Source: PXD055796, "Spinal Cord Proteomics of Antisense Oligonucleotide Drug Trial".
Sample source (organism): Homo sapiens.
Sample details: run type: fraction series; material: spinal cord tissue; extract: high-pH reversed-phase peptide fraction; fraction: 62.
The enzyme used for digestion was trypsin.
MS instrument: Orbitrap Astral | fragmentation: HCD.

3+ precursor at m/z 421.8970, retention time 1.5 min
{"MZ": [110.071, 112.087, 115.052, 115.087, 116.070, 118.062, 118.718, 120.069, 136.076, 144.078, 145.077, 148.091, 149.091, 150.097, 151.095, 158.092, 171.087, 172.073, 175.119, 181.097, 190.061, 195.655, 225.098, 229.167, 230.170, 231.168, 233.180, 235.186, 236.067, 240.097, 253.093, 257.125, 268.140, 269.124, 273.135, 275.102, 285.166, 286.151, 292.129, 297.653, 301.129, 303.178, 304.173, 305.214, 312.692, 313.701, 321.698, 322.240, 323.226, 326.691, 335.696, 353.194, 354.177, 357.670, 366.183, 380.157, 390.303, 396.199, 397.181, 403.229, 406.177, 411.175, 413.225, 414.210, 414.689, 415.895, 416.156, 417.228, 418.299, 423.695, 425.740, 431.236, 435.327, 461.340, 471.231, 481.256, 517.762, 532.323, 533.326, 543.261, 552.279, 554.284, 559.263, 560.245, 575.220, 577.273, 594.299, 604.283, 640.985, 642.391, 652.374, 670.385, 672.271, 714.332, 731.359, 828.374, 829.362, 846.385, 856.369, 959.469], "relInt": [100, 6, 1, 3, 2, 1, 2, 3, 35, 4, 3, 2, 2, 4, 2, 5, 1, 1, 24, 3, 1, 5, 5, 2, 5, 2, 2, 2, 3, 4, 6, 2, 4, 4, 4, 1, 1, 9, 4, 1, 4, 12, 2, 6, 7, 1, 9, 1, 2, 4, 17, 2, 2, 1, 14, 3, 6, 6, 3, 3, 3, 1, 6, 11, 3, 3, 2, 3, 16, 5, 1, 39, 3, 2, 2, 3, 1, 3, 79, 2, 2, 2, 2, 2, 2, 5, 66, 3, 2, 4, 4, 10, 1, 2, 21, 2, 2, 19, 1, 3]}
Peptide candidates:
* [+304.2071]-IDHYQQR, 99%
Molecular formula: C49[13C]7H87N15[15N]2O16 | Theoretical neutral mass: 1262.6692 Da | Intensity explained: 79% | Cleavages seen: 6 of 6 | Taxon: Homo sapiens | Order not fixed by the main ion series: none
Annotation: 110.071 = Imm-H, 112.087 = Imm-R-NH3, 136.076 = Imm-Y, 158.092 = y1-NH3+, 175.119 = y1+, 225.098 = int(DH-CO), 253.093 = int(DH), 257.125 = int(QQ), 273.135 = int(HY-CO), 285.166 = y2-H2O+, 286.151 = y2-NH3+, 292.129 = int(YQ), 297.653 = y4++, 301.129 = int(HY), 303.178 = y2+, 305.214 = intact tag, 326.691 = b3-H2O++, 335.696 = b3++, 357.670 = y5-NH3++, 366.183 = y5++, 390.303 = a1+, 413.225 = y3-H2O+, 414.210 = y3-NH3+, 414.689 = y6-H2O++, 415.895 = precursor-H2O+++, 416.156 = int(DHY), 417.228 = b4++, 418.299 = b1+, 423.695 = y6++, 431.236 = y3+, 481.256 = b5++, 533.326 = b2+, 577.273 = y4-NH3+, 594.299 = y4+, 642.391 = a3+, 652.374 = b3-H2O+, 670.385 = b3+, 714.332 = y5-NH3+, 731.359 = y5+, 828.374 = y6-H2O+, 829.362 = y6-NH3+, 846.385 = y6+